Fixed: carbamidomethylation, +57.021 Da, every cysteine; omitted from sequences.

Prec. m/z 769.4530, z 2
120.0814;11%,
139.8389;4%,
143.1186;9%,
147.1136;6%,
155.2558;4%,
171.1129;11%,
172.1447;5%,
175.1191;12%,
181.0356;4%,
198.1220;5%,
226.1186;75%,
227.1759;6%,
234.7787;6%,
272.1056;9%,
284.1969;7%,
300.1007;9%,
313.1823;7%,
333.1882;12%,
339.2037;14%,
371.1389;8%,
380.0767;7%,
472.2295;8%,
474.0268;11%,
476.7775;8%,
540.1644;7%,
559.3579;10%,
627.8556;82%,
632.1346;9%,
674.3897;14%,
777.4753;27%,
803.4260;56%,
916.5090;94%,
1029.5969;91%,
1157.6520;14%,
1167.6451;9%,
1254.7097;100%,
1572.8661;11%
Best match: GLLPQILEN(deam)LLSAR
Posterior probability: 99%
Modified residues: deamidation on N9 | Molecular formula: C69H120N18O21 | Calculated monoisotopic mass: 1536.8875 Da | Precursor error: +2.5 ppm | Intensity explained: 78% | Source protein: DNA polymerase delta catalytic subunit (POLD1, P28340) | Position in protein: 654-667 | Organism: Homo sapiens | Order taken from the database: G1-L2, S12-A13
Assignments:
1254.7097,y11
916.5090,y8
1029.5969,y9
627.8556,y11(2+)
226.1186,internal PQ
803.4260,y7
339.2037,internal LPQ
1157.6520,y10
674.3897,y6
333.1882,y3
175.1191,y1
171.1129,b2
559.3579,y5
143.1186,a2
284.1969,b3
227.1759,internal LL
198.1220,internal PQ-CO

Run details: Source organism: Homo sapiens. Sample details: run type: fraction series; strain: HEK293; material: cells; dose: 250 µg peptide; fraction: 03. Protease for the digest: trypsin. Precursors were fragmented using HCD.